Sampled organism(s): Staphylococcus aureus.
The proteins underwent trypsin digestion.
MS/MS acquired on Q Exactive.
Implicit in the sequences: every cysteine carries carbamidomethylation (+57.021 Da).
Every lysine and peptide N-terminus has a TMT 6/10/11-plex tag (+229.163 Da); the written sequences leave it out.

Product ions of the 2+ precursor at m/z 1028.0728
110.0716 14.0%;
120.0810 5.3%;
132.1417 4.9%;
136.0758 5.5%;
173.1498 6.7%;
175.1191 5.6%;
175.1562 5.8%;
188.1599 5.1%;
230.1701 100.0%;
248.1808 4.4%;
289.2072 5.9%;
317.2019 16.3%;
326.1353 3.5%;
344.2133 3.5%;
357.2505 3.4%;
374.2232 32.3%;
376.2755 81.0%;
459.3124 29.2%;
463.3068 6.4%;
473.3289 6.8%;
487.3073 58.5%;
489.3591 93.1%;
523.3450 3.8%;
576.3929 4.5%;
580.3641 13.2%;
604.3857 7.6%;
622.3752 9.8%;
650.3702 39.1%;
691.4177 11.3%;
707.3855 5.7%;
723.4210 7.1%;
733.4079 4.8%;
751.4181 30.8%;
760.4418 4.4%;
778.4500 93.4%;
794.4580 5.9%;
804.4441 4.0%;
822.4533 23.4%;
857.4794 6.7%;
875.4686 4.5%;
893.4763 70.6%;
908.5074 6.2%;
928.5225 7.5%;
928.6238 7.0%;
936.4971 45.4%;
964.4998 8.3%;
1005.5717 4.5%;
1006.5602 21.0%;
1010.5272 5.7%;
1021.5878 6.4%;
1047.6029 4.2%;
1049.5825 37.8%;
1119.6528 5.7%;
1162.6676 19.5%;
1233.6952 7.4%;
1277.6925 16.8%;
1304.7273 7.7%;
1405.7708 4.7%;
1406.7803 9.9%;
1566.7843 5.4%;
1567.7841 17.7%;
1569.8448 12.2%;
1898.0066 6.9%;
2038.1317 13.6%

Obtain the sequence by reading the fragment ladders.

For precursor m/z 1028.0728 and charge 2+: neutral mass 2054.131 Da.

y series, C-terminal end first, starting from the mass of water plus a proton (19.018):
y1 376.2755: +357.2577 = K(+229.16)
y2 489.3591: +113.0836 = L/I
y3 604.3857: +115.0266 = D
y4 691.4177: +87.0320 = S
y5 778.4500: +87.0323 = S
y6 893.4763: +115.0263 = possibly D
y7 1006.5602: +113.0839 = L/I
y8 1119.6528: +113.0926 = L/I
y9 1233.6952: +114.0424 = N
y10 1304.7273: +71.0321 = A
y11 1405.7708: +101.0435 = T
Step from the last y ion to MH+: 649.37 = an unread stretch

Starting from a proton (1.007), the b series reads from the N-terminus:
b1 317.2019: +316.1946 = S with the terminal +229.16
b2 374.2232: +57.0213 = G
b3 487.3073: +113.0841 = L/I
b4 650.3702: +163.0629 = Y
b5 751.4181: +101.0479 = T
b6 822.4533: +71.0352 = A
b7 936.4971: +114.0438 = N
b8 1049.5825: +113.0854 = L/I
b9 1162.6676: +113.0851 = L/I
b10 1277.6925: +115.0249 = possibly D
b? 1566.7843: +289.0918 = a gap, perhaps C(+57.02) + E
End of the b ladder to MH+ - H2O: 470.34 = a gap, perhaps K(+229.16) + L/I

Result: SGLYTANLL[115.0249 Da]SSDLK, incomplete where a mass is shown. L stands for leucine or isoleucine, which have the same mass.

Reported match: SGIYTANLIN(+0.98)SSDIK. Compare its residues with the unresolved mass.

Gap 115.0249 -> N(+0.98) (115.027)
Its calculated mass is 2054.130 Da, and the precursor gives 2054.131.

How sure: confident, 99%
Marked peaks:
- cleaved tag, 230.1701
- y5, 778.4500
- y2, 489.3591
- y1, 376.2755
- y6, 893.4763
- b3, 487.3073
- b7, 936.4971
- b4, 650.3702
- b8, 1049.5825
- b2, 374.2232
- b5, 751.4181
- a3, 459.3124
- b6, 822.4533
- y7, 1006.5602
- b9, 1162.6676
- b10, 1277.6925
- b1, 317.2019
- y4, 691.4177
- a4, 622.3752
- y10, 1304.7273
- y3, 604.3857
- y9, 1233.6952
- a5, 723.4210
- a8, 1021.5878
- a7, 908.5074
- a1, 289.2072
- a6, 794.4580
- y8, 1119.6528
- imm Y, 136.0758
- b13, 1566.7843
- b5-H2O, 733.4079
- y11, 1405.7708
- y6-H2O, 875.4686
- y5-H2O, 760.4418
- b6-H2O, 804.4441